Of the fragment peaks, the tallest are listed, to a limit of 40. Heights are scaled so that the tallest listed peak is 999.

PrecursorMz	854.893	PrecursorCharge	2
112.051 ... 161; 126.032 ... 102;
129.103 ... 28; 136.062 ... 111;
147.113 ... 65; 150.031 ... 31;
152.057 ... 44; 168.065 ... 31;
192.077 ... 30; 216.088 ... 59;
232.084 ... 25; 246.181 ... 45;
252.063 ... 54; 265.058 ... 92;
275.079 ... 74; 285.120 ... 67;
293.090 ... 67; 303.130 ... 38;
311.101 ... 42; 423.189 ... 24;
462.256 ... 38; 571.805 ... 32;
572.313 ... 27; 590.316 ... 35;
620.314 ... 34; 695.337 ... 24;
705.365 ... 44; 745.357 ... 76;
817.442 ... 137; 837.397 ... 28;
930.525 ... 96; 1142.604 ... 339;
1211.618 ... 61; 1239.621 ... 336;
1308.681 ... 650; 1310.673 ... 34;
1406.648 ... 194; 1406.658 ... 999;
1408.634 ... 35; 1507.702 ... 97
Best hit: NSTPS[Phospho]PDLLNQSEVK, confident
PTMs: phosphorylation on S5
Calculated mass: 1707.7717 Da
Backbone bonds with an ion: 9 of 14
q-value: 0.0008
Source protein: Uncharacterized protein (A0A913XW78)
Protein positions: 178-192
Observed mass: 1707.771 Da
Residues the ladder does not order: N1-S2, P4-S5, P6-D7, L9-N10, S12-E13
Fragment matches:
ion	m/z
y1	147.113
y2	246.181
y4	462.256
y5	590.316
y7	817.442
y8	930.525
y10	1142.604
y10^2	571.805
y12	1406.658
y13	1507.702
b3	303.130
y1-H2O	129.103
y11-H3PO4	1211.618
y12-H3PO4	1308.681
y13-H3PO4^2	705.365
y13-H2O^2	745.357
b3-H2O	285.120
internal PS[Phospho]	265.058

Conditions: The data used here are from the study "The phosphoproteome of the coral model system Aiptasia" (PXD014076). Source species: Exaiptasia diaphana. Conditions of this sample: material: whole anemones; extract: TiO2 phosphopeptide enrichment after high pH fractionation. Digest: trypsin. Charge deconvolution was applied to those fragments whose charge was readable.